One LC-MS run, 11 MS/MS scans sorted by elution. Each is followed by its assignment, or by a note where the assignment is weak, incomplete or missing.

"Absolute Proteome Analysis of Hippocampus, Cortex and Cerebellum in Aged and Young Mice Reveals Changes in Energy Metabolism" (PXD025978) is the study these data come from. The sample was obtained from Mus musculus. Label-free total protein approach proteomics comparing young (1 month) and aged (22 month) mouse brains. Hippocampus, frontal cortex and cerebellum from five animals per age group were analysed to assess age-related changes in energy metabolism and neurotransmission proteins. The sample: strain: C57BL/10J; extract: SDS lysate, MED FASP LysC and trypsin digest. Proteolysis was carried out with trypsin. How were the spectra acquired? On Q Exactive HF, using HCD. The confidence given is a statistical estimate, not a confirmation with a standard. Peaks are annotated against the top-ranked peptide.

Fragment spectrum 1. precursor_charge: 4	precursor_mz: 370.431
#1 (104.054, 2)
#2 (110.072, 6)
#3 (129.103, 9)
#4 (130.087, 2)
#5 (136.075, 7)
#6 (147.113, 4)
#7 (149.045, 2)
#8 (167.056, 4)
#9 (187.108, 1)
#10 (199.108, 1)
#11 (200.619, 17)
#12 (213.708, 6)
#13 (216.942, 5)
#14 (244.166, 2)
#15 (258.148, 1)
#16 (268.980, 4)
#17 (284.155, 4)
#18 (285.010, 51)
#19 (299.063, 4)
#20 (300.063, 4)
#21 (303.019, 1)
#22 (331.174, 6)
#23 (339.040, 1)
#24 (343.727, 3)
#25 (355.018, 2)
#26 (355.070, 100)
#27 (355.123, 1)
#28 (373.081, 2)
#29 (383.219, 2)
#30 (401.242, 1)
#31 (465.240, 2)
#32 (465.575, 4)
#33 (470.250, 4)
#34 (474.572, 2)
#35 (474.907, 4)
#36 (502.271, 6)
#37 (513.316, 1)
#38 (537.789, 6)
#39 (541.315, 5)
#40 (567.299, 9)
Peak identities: 147.113 (y1), 343.727 (y6²⁺), 401.242 (y7²⁺), 502.271 (y9²⁺), 537.789 (y10²⁺), 129.103 (y1-H2O), 130.087 (y1-NH3), 104.054 (imm(M))
Potential peptides:
1) MDGTASDDGRVRAK (confidence 90%)
Chemical formula: C57H99N21O23S; Calculated monoisotopic mass: 1477.6943 Da; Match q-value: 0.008; Neutral mass: 1477.695 Da

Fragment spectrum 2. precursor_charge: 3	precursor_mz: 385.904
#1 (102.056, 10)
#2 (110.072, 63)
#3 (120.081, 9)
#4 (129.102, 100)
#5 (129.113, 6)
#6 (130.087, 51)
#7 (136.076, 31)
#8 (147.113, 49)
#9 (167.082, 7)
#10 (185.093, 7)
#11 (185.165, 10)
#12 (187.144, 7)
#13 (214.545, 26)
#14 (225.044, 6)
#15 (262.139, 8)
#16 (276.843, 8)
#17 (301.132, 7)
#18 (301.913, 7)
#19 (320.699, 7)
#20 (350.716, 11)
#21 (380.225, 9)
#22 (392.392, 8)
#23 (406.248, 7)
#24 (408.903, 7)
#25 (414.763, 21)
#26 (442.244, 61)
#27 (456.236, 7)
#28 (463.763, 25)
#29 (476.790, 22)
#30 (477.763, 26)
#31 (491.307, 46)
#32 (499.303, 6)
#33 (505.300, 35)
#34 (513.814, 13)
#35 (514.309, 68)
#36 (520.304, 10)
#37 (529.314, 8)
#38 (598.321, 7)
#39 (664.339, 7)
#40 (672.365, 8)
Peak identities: -
Potential peptides: not identified
Neutral mass: 1154.690 Da

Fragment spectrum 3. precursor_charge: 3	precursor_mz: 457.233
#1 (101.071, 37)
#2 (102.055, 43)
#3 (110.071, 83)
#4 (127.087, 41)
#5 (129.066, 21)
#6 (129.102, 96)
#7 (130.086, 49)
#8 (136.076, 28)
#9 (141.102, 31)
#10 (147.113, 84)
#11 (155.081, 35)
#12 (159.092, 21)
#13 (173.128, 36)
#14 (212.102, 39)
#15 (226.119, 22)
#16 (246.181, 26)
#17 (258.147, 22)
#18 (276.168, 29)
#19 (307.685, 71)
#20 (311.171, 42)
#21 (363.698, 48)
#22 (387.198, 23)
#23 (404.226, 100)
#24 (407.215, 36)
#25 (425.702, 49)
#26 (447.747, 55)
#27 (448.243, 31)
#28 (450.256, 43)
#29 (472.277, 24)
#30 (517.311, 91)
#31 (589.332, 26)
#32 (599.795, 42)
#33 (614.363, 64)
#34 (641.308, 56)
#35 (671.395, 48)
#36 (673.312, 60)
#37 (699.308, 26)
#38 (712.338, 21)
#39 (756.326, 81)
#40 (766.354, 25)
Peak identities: -
Potential peptides: unknown
Neutral mass: 1368.677 Da

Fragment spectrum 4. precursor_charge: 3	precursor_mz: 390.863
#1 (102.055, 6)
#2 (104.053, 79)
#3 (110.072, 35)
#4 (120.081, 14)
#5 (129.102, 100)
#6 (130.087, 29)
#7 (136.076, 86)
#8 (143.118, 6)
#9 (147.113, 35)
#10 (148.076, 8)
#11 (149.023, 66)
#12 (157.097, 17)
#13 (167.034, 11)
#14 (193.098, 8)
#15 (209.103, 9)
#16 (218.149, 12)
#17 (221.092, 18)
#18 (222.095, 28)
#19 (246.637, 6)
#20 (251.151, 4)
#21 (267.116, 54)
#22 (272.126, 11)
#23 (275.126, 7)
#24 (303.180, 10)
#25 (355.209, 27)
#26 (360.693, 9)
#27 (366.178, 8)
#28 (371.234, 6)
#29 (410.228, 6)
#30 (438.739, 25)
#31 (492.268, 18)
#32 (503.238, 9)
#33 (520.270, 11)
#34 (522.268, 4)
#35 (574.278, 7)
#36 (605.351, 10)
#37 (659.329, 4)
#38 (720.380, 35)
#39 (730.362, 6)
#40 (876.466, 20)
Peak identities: -
Potential peptides: unknown
Neutral mass: 1169.567 Da

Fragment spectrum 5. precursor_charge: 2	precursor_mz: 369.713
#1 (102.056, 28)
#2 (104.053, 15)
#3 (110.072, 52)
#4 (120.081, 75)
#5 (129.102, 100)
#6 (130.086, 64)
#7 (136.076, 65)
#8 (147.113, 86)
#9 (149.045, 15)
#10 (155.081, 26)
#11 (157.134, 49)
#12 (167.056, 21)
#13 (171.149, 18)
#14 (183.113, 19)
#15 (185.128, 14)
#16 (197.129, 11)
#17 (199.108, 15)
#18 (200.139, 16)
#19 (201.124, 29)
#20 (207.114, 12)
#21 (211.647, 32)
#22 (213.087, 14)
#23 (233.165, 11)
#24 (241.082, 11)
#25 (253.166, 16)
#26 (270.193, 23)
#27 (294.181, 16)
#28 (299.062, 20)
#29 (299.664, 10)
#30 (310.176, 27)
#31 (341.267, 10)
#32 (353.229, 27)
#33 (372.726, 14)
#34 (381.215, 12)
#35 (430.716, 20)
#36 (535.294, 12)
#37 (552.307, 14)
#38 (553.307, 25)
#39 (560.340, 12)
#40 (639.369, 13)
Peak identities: -
Potential peptides: none found
Neutral mass: 737.411 Da

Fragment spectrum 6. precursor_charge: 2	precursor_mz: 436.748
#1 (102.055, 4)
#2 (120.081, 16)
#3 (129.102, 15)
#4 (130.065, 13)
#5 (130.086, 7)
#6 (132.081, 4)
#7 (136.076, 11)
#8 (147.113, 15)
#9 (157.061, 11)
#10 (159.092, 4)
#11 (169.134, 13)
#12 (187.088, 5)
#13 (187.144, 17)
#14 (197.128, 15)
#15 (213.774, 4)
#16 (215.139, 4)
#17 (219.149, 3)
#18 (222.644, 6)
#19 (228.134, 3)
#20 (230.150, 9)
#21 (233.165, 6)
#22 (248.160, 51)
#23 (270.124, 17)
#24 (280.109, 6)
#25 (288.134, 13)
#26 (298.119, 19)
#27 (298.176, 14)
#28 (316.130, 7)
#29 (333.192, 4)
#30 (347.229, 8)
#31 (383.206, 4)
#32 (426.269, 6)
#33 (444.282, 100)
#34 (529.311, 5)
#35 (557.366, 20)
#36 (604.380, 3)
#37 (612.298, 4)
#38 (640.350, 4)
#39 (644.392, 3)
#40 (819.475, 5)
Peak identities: 147.113 (y1), 248.160 (y2), 347.229 (y3), 444.282 (y4), 222.644 (y4²⁺), 557.366 (y5), 316.130 (b2), 129.102 (y1-H2O), 130.086 (y1-NH3), 230.150 (y2-H2O), 426.269 (y4-H2O), 298.119 (b2-H2O), 102.055 (a1), 288.134 (a2), 169.134 (internal PV-CO), 197.128 (internal PV), 298.176 (internal PVT), 159.092 (imm(W))
Potential peptides:
1) EWIPVTK (confidence 90%)
Chemical formula: C42H65N9O11; Calculated monoisotopic mass: 871.4804 Da; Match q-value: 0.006; Neutral mass: 871.481 Da

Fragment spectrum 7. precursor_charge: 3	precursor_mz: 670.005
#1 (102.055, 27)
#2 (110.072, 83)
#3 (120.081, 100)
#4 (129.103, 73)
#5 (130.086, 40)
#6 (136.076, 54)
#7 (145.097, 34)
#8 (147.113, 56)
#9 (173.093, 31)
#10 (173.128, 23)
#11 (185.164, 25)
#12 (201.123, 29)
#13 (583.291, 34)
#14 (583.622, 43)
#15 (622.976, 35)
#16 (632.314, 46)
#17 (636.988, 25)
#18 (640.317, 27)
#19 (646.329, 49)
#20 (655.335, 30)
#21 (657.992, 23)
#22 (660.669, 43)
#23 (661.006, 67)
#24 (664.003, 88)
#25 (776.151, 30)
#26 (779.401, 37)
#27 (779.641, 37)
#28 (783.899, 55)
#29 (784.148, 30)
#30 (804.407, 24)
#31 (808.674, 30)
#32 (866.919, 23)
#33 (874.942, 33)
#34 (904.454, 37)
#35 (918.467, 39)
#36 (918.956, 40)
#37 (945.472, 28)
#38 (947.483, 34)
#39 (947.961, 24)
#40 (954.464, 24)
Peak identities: -
Potential peptides: unidentified
Neutral mass: 2006.993 Da

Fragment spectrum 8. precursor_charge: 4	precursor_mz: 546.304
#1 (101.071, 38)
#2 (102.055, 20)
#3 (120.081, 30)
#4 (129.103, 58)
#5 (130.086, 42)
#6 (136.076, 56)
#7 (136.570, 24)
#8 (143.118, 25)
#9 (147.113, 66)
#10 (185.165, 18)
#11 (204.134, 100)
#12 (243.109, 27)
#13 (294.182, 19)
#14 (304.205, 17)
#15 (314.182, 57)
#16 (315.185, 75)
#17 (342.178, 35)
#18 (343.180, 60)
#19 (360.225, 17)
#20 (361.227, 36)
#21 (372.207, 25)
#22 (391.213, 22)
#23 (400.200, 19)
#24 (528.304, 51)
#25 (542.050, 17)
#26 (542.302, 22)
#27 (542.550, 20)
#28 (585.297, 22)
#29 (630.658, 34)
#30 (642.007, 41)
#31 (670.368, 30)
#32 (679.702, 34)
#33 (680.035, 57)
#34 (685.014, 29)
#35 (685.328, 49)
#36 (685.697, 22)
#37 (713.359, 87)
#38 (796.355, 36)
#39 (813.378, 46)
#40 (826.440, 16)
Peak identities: -
Potential peptides: unassigned
Neutral mass: 2181.187 Da

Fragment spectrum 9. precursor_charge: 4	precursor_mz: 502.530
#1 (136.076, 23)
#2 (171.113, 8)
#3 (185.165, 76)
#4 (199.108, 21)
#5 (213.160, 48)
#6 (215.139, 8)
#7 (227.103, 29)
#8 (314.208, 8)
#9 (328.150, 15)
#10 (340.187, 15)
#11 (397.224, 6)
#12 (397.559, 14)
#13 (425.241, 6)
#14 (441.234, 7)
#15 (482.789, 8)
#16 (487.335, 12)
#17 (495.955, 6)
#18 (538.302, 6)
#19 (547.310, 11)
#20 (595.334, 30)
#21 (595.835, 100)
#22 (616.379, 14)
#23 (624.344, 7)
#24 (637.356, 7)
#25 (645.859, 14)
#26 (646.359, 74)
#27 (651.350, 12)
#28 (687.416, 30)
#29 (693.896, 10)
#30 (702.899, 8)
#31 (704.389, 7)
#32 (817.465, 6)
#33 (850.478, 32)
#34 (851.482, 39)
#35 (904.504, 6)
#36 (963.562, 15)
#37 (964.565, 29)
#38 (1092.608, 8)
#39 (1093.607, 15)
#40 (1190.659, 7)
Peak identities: -
Potential peptides: none found
Neutral mass: 2006.091 Da
Several fragments fit a peptide of similar m/z: VLTPELYAELRAK, 3+, precursor 501.63. Ions: 213.160 (b2), 314.208 (b3), 487.335 (y4), 616.379 (y5), 687.416 (y6), 850.478 (y7), 963.562 (y8), 1092.608 (y9)

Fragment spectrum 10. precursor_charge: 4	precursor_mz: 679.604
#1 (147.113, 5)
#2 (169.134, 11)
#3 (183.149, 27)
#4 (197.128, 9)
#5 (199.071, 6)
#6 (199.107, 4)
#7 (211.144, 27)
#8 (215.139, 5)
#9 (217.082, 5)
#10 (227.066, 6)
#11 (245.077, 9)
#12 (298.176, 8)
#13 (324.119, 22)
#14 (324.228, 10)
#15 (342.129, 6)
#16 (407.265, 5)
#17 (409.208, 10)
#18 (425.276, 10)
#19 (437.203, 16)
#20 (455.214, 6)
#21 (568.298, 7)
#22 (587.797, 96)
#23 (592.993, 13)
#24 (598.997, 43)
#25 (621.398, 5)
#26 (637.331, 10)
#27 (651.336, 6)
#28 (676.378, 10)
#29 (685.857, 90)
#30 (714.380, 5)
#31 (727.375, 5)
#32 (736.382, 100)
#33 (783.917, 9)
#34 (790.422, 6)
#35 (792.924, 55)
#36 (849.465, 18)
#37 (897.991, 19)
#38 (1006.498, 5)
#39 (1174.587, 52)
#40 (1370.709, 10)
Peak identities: -
Potential peptides: unknown
Neutral mass: 2714.387 Da
Several fragments fit a peptide of similar m/z: EDPLLTPVPASENPFREK, 3+, precursor 680.36. Ions: 147.113 (y1), 245.077 (b2), 342.129 (b3), 455.214 (b4), 568.298 (b5), 676.378 (y5), 790.422 (y6), 1006.498 (y8), 1174.587 (y10), 1370.709 (y12)

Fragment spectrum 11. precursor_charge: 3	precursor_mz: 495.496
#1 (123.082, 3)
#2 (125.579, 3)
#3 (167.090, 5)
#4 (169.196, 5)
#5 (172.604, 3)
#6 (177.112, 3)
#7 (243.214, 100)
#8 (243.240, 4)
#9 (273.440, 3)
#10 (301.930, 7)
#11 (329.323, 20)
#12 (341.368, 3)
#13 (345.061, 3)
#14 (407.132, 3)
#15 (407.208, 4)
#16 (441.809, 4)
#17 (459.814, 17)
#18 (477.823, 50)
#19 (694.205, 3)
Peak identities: -
Potential peptides: unidentified
Neutral mass: 1483.466 Da